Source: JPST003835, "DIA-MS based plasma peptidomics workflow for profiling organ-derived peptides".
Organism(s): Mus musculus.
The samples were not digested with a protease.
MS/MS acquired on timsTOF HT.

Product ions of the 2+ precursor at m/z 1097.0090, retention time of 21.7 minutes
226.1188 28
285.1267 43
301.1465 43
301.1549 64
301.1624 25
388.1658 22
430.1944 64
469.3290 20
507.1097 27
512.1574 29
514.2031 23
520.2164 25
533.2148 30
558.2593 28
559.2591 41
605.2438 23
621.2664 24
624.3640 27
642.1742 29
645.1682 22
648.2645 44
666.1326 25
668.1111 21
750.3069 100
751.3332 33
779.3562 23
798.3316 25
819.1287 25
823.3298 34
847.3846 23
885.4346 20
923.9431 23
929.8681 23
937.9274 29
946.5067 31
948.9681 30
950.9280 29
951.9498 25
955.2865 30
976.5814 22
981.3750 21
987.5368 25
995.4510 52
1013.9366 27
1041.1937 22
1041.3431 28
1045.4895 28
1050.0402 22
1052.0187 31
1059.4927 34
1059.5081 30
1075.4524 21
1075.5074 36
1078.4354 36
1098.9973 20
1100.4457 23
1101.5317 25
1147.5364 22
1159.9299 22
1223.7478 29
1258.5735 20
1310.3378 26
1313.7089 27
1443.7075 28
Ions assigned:
750.3069,b9
430.1944,y4
995.4510,b20++
301.1465,y3
1059.4927,b21++
937.9274,b19-H2O++
1443.7075,y13
558.2593,y5
621.2664,b8
388.1658,b5-H2O
1147.5364,y10
885.4346,y17-H2O++
1258.5735,b14
Proposed sequence: GFSGGGSAEPAKPDITYQEPQG - 90%
Calculated monoisotopic mass: 2192.0022 Da; Intensity explained: 25%; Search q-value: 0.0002; Precursor neutral mass: 2192.003 Da; Order not shown by the fragments: G1-A8, P10-K12, P13-D14, I15-Y17